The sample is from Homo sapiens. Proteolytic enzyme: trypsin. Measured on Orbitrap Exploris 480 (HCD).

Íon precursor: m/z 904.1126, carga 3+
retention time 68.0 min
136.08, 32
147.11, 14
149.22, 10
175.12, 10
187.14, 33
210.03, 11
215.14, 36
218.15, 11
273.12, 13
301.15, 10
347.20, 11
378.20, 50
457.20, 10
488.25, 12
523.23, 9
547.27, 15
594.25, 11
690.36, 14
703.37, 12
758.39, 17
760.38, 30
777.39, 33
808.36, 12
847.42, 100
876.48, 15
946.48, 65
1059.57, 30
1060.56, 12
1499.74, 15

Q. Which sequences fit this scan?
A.
1. TIYISGQIGM(+15.99)DPSSGQLVSGGVAEEAK, 0.99

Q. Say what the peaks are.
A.
ion	m/z
imm Y	136.08
y1	147.11
a2	187.14
b2	215.14
y2	218.15
int(SGQ)	273.12
y3	347.20
b3	378.20
int(PSSGQ)	457.20
y5	547.27
y7	703.37
y16++	758.39
y8	760.38
y9	847.42
b8	876.48
y10	946.48
y11	1059.57